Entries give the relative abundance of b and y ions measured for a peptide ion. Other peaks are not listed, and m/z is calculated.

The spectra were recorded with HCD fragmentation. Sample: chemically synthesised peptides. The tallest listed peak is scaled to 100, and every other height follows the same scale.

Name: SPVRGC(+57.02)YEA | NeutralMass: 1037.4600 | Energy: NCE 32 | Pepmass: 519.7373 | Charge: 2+
m/z	Relative	label
185.092	17	b2
219.098	8	y2
329.160	13	b6++
410.692	12	b7++
440.262	13	b4
475.213	18	b8++
657.314	81	b6
755.314	9	y6
820.377	100	b7
854.383	16	y7
949.420	35	b8

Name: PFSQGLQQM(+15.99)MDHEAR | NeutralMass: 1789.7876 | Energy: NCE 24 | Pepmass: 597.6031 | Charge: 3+
m/z	Relative	label
175.119	2	y1
245.128	27	b2
246.156	6	y2
332.160	6	b3
460.219	2	b4
512.258	5	y4
517.241	7	b5
581.242	7	y9++
627.284	6	y5
630.325	6	b6
666.295	29	y11++
730.324	9	y12++
758.325	7	y6
773.840	100	y13++
847.375	29	y14++
1033.419	3	y8

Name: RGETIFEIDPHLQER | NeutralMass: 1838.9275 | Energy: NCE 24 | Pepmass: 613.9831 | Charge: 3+
m/z	Relative	label
175.119	2	y1
341.685	5	y5++
390.212	100	y6++
417.211	2	b7++
432.220	3	y3
447.725	3	y7++
473.753	1	b8++
504.267	5	y8++
545.304	6	y4
557.304	6	b5
568.788	1	y9++
642.323	1	y10++
648.323	3	b11++
682.363	3	y5
704.373	4	b6
704.865	1	b12++
779.416	10	y6
833.415	12	b7
894.443	5	y7
946.499	2	b8
1007.527	1	y8
1061.526	42	b9

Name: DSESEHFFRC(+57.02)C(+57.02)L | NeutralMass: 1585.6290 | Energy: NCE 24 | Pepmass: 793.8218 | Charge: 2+
m/z	Relative	label
292.133	14	y2
332.109	10	b3
452.163	26	y3
520.234	53	y7++
584.755	17	y8++
608.264	45	y4
628.271	72	y9++
648.259	21	b10++
685.242	50	b6
692.792	41	y10++
728.274	81	b11++
736.308	100	y11++
755.333	65	y5
832.311	40	b7
902.401	85	y6
979.379	26	b8
1039.460	64	y7
1135.480	26	b9

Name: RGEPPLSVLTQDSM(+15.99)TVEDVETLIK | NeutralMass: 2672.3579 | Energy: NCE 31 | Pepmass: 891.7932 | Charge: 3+
m/z	Relative	label
147.113	48	y1
187.144	57	y3++
260.197	37	y2
343.172	40	b3
373.281	18	y3
474.329	28	y4
525.801	25	b10++
603.371	29	y5
647.334	25	y11++
647.344	25	b12++
650.362	25	b6
737.394	70	b7
817.467	40	y7
836.462	100	b8
946.509	87	y8
949.547	74	b9
1045.578	47	y9
1050.594	61	b10
1146.625	47	y10
1178.653	28	b11
1293.661	41	y11
1293.680	41	b12
1380.693	36	y12
1380.712	36	b13
1495.720	25	y13

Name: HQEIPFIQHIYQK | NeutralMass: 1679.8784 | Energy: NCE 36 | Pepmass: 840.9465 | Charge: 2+
m/z	Relative	label
147.113	22	y1
266.125	100	b2
395.167	75	b3
438.235	56	y3
508.251	65	b4
565.791	22	b9++
688.378	32	y5
752.373	26	b6
865.457	30	b7
993.515	43	b8
1173.641	43	y9

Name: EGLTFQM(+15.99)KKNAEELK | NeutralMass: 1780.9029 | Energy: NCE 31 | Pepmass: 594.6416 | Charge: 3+
m/z	Relative	label
147.113	30	y1
187.071	29	b2
260.197	50	y2
300.155	8	b3
389.239	6	y3
401.203	4	b4
416.232	5	y7++
480.280	5	y8++
518.282	4	y4
540.281	1	b9++
548.271	2	b5
553.797	15	y9++
589.319	100	y5
617.827	20	y10++
691.361	63	y11++
697.343	2	b12++
703.362	16	y6
741.885	71	y12++
761.864	2	b13++
798.427	10	y13++
818.406	3	b14++
826.937	10	y14++
831.457	6	y7
959.552	3	y8
1106.587	2	y9
1234.646	1	y10